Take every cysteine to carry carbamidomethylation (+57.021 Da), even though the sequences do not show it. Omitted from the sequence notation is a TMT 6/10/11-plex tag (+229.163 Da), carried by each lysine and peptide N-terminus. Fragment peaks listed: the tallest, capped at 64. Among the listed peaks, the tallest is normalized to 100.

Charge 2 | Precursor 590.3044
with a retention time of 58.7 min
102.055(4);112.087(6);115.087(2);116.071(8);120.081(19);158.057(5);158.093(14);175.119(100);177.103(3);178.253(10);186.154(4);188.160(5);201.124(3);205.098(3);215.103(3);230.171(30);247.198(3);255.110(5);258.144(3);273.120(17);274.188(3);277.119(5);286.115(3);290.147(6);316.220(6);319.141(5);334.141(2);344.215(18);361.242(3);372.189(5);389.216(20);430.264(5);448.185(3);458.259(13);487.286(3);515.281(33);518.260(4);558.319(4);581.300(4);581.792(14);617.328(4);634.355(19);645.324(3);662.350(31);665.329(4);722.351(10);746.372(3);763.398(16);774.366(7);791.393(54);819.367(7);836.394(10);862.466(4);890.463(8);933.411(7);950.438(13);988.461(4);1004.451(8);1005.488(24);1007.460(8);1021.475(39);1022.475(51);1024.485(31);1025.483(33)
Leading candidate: NNGFEVDR
How sure: near certain
Modified residues: only the fixed ones
Formula: C47[13C]4H79N14[15N]O17
Calculated mass: 1178.5883 Da
Error: +5.0 ppm
Bonds covered: 7 of 7
Species: Desulfitobacterium hafniense
Observed mass: 1178.594 Da
Fragment ions:
  175.119 y1
  290.147 y2
  389.216 y3
  518.260 y4
  665.329 y5
  722.351 y6
  836.394 y7
  344.215 b1
  458.259 b2
  515.281 b3
  662.350 b4
  791.393 b5
  890.463 b6
  1005.488 b7
  158.093 y1-NH3
  273.120 y2-NH3
  372.189 y3-NH3
  819.367 y7-NH3
  645.324 b4-NH3
  774.366 b5-NH3
  988.461 b7-NH3
  316.220 a1
  430.264 a2
  487.286 a3
  634.355 a4
  763.398 a5
  862.466 a6
  581.300 parent-H2O²⁺
  581.792 parent-NH3²⁺
  177.103 int(GF-CO)
  205.098 int(GF)
  215.103 int(VD)
  277.119 int(FE)
  319.141 int(NGF)
  334.141 int(GFE)
  448.185 int(NGFE)
  102.055 imm. E
  112.087 imm. R-NH3
  120.081 imm. F
  230.171 tag ion

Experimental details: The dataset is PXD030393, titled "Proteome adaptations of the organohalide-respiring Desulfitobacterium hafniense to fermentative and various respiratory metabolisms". The sample was sourced from Desulfitobacterium hafniense DCB-2. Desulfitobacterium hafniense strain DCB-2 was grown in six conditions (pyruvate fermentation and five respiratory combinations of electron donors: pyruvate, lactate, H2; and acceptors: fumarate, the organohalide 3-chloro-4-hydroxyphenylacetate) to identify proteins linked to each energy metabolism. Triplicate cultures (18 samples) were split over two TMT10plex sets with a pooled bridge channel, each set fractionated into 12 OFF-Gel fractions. Recorded for this sample: strain: DCB-2; material: cells; extract: OFF-Gel peptide fraction; fraction: 02. Enzyme used for proteolysis: trypsin. The measurements used Orbitrap Fusion Lumos as the mass spectrometer and HCD for fragmentation.